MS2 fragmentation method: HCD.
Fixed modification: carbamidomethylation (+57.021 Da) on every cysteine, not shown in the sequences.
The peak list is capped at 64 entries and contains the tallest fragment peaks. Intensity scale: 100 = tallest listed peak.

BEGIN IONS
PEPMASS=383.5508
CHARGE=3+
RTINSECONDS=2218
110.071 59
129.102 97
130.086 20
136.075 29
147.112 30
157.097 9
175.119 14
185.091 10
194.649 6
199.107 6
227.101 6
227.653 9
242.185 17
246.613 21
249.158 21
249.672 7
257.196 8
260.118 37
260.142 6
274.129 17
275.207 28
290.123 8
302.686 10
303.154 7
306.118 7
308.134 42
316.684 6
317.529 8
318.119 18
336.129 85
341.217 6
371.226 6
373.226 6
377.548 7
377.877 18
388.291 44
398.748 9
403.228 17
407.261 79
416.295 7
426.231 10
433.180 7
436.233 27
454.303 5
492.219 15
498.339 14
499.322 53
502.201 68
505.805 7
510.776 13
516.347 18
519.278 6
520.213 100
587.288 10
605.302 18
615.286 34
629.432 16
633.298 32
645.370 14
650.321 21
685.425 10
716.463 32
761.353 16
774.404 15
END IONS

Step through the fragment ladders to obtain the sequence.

The 3+ precursor at m/z 383.5508 corresponds to a neutral mass of 1147.631 Da.

y ladder, read from the C-terminal end, beginning with water plus a proton (19.018):
y1 147.112: +128.094 = K
y2 275.207: +128.095 = K
y3 388.291: +113.084 = L/I
y4 516.347: +128.056 = Q
y5 629.432: +113.085 = L/I
y6 716.463: +87.031 = S
From the last y ion to the intact peptide (MH+): 432.17 = a stretch that the mass alone does not identify

b ions read from the N-terminal end; the starting point is a proton (1.007):
b? 336.129: +335.122 = a stretch that the mass alone does not identify
b? 433.180: +97.051 = P
b? 520.213: +87.033 = S
b? 633.298: +113.085 = L/I
b? 761.353: +128.055 = Q
(MH+ - H2O) less the final b ion: 369.27 = a stretch that the mass alone does not identify

These steps get as far as [335.122]PSLQLKK, leaving the gaps open. L is written for L/I.

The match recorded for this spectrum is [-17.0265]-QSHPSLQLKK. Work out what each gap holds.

335.122 Da is [-17.0265]-QSH, whose residues add up to 335.123.
The peptide's calculated mass is 1147.635 Da.

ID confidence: 99%
Fragment annotation: 110.071: H immonium, 129.102: y1-H2O, 130.086: y1-NH3, 147.112: y1, 157.097: int. PS-CO, 185.091: int. PS, 194.649: y3²⁺, 242.185: int. LK, 257.196: y2-H2O, 275.207: y2, 308.134: a3, 317.529: y8³⁺, 318.119: b3-H2O, 336.129: b3, 377.548: precursor-H2O³⁺, 377.877: precursor-NH3³⁺, 388.291: y3, 398.748: y7-NH3²⁺, 407.261: y7²⁺, 426.231: int. PSLQ, 433.180: b4, 492.219: a5, 498.339: y4-H2O, 499.322: y4-NH3, 502.201: b5-H2O, 516.347: y4, 520.213: b5, 605.302: a6, 615.286: b6-H2O, 629.432: y5, 633.298: b6, 716.463: y6, 761.353: b7